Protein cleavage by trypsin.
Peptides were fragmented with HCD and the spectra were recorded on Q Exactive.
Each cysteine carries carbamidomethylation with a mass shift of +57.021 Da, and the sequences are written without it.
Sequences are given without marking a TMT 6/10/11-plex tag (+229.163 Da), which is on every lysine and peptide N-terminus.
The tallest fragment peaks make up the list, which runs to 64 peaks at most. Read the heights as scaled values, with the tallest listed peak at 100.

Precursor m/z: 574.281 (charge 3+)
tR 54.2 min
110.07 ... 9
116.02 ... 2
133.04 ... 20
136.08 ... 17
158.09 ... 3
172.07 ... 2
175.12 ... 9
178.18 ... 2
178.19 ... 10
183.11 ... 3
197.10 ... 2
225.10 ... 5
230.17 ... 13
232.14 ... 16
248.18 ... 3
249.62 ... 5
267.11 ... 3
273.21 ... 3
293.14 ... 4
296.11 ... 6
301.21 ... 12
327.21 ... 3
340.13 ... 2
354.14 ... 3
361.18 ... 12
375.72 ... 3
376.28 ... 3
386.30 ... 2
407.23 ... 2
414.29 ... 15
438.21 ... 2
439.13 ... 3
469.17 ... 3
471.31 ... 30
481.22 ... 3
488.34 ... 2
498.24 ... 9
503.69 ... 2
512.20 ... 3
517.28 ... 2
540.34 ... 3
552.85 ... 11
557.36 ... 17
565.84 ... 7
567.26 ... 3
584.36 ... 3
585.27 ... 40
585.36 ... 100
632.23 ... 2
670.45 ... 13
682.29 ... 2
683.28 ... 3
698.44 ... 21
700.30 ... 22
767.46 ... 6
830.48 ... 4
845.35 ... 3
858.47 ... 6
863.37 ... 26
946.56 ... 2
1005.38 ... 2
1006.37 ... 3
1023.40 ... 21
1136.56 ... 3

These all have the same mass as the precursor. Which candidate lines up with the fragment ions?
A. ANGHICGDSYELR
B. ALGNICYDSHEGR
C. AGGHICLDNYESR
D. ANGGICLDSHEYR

It is B, ALGNICYDSHEGR.

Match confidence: 99%
Ion assignments:
110.07  imm H
133.04  imm C(cam)
136.08  imm Y
158.09  y1-NH3
172.07  internal GN
175.12  y1
197.10  internal SH-CO
225.10  internal SH
230.17  intact tag
232.14  y2
249.62  y4++
267.11  internal HE
273.21  a1
293.14  y5++
301.21  b1
340.13  internal DSH
354.14  internal SHE
361.18  y3
386.30  a2
414.29  b2
439.13  internal CYD
469.17  internal DSHE
471.31  b3
481.22  y4-NH3
498.24  y4
503.69  y8-NH3++
512.20  y8++
557.36  a4
567.26  y5-H2O
585.27  y5
585.36  b4
670.45  a5
682.29  y6-H2O
683.28  y6-NH3
698.44  b5
700.30  y6
830.48  a6
845.35  y7-H2O
858.47  b6
863.37  y7
1005.38  y8-H2O
1006.37  y8-NH3
1023.40  y8
1136.56  b8